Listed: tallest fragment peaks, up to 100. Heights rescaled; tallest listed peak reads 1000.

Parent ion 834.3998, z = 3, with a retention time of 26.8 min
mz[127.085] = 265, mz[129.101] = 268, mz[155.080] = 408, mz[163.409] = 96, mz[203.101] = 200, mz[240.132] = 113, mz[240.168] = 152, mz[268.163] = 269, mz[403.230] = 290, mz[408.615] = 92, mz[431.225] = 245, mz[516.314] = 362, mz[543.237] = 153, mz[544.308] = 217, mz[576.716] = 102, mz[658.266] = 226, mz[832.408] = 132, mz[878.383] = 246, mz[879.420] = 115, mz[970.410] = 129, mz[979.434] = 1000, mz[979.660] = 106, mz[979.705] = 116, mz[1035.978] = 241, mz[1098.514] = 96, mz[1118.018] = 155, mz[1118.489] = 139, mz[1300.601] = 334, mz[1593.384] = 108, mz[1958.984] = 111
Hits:
#1 GPLYLPDDSKDPNEQAQSSQKPS (0.90)
PTMs: none
Formula: C106H165N29O41
Bond coverage: 7 of 22
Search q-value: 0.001
Observed mass: 2500.178 Da
Cleavage: one end was not made by the enzyme
Stretches of unproven order: G1-P2, P6-D11, P12-Q15, A16-K21, P22-S23
Labelled peaks: 127.085 -> a2; 155.080 -> b2; 203.101 -> y2; 240.168 -> a3; 268.163 -> b3; 403.230 -> a4; 431.225 -> b4; 516.314 -> a5; 543.237 -> int(PDDSK); 544.308 -> b5; 658.266 -> int(PDDSKD); 832.408 -> y8; 979.434 -> y18 2+; 1035.978 -> y19 2+; 1300.601 -> y12

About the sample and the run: Protease for the digest: trypsin. Run on Orbitrap Exploris 480, fragmented with HCD.